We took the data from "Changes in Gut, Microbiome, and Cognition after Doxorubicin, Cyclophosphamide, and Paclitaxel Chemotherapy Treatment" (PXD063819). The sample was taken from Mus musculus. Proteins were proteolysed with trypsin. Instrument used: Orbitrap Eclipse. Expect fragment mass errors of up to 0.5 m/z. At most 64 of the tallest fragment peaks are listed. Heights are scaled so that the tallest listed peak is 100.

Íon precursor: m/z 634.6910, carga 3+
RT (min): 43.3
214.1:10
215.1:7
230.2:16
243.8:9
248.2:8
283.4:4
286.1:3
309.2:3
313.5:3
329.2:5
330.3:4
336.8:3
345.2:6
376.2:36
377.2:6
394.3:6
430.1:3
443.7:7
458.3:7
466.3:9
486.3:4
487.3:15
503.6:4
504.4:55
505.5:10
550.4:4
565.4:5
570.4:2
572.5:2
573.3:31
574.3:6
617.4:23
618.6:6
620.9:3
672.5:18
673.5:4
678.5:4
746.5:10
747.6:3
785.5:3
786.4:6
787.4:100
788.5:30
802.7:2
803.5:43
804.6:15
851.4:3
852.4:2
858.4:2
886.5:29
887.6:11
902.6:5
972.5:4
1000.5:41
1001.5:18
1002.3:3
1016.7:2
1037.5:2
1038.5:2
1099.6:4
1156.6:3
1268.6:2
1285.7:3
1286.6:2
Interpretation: (+229.16)-DIDVDVNVGEIQK(+229.16)
How sure: 99%
Runners-up: nothing close
Chemical formula: C77[13C]8H142N18[15N]2O28
Calculated monoisotopic mass: 1901.0512 Da
Precursor mass error: +0.0 ppm
Share of listed intensity explained: 79%
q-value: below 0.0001
From protein: Pancreatic lipase-related protein 2 (Pnliprp2, P17892)
Residues: 418-430
Measured neutral mass: 1901.051 Da
Fragment assignments:
  787.4 b5
  504.4 y2
  803.5 y5
  1000.5 b7
  376.2 y1
  573.3 b3
  788.5 b5 13C
  886.5 b6
  617.4 y3
  672.5 b4
  1001.5 b7 13C
  487.3 y2-NH3
  804.6 y5 13C
  887.6 b6 13C
  505.5 y2 13C
  746.5 y4
  458.3 b2
  618.6 y3 13C
  574.3 b3 13C
  377.2 y1 13C
  345.2 b1
  902.6 y6
  486.3 y2-H2O
  1099.6 b8
  673.5 b4 13C
  309.2 y3^2+
  1285.7 b10
  785.5 y5-H2O
  1156.6 b9
  747.6 y4 13C
  1268.6 b10-NH3
  1286.6 b10 13C
  1016.7 y7